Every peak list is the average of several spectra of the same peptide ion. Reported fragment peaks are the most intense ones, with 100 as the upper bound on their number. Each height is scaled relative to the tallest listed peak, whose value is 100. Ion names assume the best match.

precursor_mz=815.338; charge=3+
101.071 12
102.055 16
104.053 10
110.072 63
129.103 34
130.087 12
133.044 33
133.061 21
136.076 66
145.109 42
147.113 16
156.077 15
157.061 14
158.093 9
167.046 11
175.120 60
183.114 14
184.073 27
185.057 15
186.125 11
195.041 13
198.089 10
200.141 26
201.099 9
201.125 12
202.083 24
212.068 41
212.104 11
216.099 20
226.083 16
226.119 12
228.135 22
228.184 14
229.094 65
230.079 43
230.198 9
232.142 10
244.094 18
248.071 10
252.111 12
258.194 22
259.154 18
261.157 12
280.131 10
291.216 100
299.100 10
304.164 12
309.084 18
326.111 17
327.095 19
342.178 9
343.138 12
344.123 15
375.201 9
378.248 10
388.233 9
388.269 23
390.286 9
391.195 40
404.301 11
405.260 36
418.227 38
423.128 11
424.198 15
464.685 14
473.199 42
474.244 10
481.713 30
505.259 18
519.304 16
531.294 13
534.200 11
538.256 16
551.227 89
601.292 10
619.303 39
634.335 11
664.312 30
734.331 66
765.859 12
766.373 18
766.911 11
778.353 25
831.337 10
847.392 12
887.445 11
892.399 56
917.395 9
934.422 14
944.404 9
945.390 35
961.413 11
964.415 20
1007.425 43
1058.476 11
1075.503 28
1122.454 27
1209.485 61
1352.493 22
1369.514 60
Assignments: y1+ at 175.120; y2+ at 304.164; y3+ at 391.195; y4+ at 551.227; y5+ at 664.312; y6+ at 778.353; y7+ at 892.399; y8+ at 1007.425; y9+ at 1122.454; y10+ at 1209.485; y11+ at 1369.514; b1+ at 258.194; b2+ at 418.227; b3+ at 505.259; b4+ at 619.303; b5+ at 734.331; b8+ at 1075.503; y1-NH3+ at 158.093; y4-NH3+ at 534.200; y11-NH3+ at 1352.493; b4-H2O+ at 601.292; b7-H2O+ at 944.404; b7-NH3+ at 945.390; b8-NH3+ at 1058.476; a1+ at 230.198; NNI internal at 342.178; NDN internal at 344.123; imm. E at 102.055; imm. C(cam) at 133.044; tag ion at 145.109
First choice: [+144.1021]-IC[+57.0215]SNDNNIC[+57.0215]SDDNNIC[+57.0215]SER
Certainty: very high
Chemical formula: C89[13C]3H150N31[15N]O40S3
Theoretical neutral mass: 2442.9920 Da
Share of listed intensity explained: 41%
Cleavages seen: 16 of 18
Order taken from the database: N6-I8

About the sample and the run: The sample comes from Plasmodium falciparum. For these spectra the fragmentation method was HCD.